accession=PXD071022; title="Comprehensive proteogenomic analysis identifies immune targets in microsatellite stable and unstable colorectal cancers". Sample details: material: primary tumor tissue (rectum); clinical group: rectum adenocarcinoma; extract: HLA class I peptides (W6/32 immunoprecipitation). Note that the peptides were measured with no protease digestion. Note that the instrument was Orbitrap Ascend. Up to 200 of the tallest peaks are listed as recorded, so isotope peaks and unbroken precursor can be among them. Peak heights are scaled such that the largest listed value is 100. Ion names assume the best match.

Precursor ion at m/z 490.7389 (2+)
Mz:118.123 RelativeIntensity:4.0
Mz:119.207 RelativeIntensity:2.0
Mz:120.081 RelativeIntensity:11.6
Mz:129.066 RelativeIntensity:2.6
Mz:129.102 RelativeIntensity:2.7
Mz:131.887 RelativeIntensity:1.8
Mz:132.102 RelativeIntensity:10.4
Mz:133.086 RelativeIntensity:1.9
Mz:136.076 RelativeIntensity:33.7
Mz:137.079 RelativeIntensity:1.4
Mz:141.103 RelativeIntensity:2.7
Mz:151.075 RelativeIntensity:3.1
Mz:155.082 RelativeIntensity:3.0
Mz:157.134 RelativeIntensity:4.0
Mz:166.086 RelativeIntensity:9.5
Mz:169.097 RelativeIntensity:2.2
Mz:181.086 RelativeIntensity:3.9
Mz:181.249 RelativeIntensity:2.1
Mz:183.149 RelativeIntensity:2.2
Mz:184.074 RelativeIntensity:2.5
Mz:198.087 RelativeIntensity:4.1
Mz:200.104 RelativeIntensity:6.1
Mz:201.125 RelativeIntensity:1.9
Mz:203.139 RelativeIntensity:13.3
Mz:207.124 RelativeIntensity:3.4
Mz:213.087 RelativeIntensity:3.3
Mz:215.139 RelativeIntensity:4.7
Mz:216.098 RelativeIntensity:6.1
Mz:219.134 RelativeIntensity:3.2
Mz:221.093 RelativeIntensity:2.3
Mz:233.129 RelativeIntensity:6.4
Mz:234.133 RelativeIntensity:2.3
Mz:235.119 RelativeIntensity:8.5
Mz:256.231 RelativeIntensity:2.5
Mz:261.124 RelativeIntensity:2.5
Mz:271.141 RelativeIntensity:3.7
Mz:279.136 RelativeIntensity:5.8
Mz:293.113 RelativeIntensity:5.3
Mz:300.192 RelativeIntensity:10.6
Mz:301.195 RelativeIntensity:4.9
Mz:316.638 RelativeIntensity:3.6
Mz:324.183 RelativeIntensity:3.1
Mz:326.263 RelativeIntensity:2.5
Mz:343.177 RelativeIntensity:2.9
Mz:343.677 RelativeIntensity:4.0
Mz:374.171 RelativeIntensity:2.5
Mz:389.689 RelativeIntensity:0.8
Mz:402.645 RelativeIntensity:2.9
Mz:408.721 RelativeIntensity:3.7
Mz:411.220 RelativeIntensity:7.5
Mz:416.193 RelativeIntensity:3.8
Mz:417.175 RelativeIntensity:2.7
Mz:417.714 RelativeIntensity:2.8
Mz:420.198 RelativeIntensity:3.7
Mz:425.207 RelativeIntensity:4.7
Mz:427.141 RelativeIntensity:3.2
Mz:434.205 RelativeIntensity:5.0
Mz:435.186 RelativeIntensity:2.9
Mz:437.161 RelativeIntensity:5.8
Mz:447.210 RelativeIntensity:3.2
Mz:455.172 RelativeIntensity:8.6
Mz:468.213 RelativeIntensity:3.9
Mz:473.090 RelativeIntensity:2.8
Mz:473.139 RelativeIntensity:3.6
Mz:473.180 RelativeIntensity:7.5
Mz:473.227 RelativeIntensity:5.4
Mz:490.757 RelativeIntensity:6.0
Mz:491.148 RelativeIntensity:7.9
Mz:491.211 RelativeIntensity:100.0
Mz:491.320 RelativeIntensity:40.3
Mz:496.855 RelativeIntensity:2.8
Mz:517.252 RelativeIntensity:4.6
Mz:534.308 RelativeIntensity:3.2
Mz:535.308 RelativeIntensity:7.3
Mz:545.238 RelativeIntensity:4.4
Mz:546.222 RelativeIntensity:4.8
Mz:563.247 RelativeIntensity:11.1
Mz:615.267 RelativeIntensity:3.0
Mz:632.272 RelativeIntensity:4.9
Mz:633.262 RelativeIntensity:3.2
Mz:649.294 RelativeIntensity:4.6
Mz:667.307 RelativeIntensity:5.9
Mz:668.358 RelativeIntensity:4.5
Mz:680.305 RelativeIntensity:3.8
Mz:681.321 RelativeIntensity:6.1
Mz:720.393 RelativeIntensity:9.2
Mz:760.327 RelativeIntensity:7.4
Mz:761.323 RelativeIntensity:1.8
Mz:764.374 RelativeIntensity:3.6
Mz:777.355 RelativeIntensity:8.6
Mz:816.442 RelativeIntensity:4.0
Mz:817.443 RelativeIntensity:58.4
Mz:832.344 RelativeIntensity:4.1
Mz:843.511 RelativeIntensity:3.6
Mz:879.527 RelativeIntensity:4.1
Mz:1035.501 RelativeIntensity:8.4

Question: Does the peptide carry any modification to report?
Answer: Nope.

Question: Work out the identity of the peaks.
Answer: y1 +L 132.10, y2 +A 203.14, b2 +QA 200.10, b3 +A 271.14, b4 +Y 434.21, b5 +E 563.25, b4-18 416.19, b4-17 417.18, b5-18 545.24, b5-17 546.22, b6-18 632.27, b7-18 760.33, b8-17 832.34, int AAYE 435.19, imm. Y 136.08, imm. Y 13C 137.08

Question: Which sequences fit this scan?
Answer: QAAYESQAL (0.99)

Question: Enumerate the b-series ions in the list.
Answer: b2, b3, b4 and b5.

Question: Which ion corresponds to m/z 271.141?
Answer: m/z 271.141 corresponds to b3, i.e. the first 3 residues (QAA), charge 1+.

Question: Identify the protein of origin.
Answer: Nucleolar pre-ribosomal-associated protein 1 (URB1, O60287), residues 895 to 903.

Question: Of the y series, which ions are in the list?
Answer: y1 and y2.